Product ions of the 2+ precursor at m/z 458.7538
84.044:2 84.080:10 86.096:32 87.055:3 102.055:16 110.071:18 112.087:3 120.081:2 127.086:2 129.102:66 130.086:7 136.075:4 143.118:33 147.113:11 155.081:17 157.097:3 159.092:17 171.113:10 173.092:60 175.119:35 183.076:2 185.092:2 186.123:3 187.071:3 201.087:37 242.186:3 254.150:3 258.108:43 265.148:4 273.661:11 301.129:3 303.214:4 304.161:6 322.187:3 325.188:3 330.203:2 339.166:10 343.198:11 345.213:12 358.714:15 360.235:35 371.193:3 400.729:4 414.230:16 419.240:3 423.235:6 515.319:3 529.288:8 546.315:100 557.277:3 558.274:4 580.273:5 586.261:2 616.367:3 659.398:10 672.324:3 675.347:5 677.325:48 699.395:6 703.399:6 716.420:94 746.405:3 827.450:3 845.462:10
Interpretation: AQ(deam)GIWGKR
Estimated confidence: 99%
PTMs: deamidation on Q2; Chemical formula: C41H65N13O11; Mass error: +0.4 ppm; Share of listed intensity explained: 67%; Bond coverage: 7 of 7; Measured neutral mass: 915.493 Da
Labelled peaks: 175.12 y1 | 303.21 y2 | 360.24 y3 | 546.32 y4 | 273.66 y4 2+ | 659.40 y5 | 330.20 y5 2+ | 716.42 y6 | 358.71 y6 2+ | 845.46 y7 | 423.24 y7 2+ | 201.09 b2 | 258.11 b3 | 371.19 b4 | 557.28 b5 | 529.29 y4-NH3 | 265.15 y4-NH3 2+ | 699.40 y6-NH3 | 183.08 b2-H2O | 173.09 a2 | 343.20 a4 | 143.12 GI-CO internal | 171.11 GI internal | 186.12 GK internal | 187.07 Q(deam)G internal | 84.08 immonium K-NH3 | 86.10 immonium L/I | 112.09 immonium R-NH3 | 159.09 immonium W

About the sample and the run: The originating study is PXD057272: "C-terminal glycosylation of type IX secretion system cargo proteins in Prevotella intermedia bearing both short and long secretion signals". The sample is from Prevotella intermedia ATCC 25611 = DSM 20706. Anaerobic culture 24 h; membrane, vesicle and culture fluid fractions; partial TFMS deglycosylation; SDS-PAGE into 12 gel segments, in-gel trypsin digestion; nanoLC-MS/MS on Orbitrap Fusion Lumos with FAIMS (-25/-45 V), HCD and targeted CID. Experimental condition: strain: ATCC 25611; medium: brain-heart infusion and tryptic soy broth with hemin, vitamin K and cysteine; time: 24 h growth. Digestion of the proteins employed trypsin. MS/MS acquired on Orbitrap Fusion Lumos.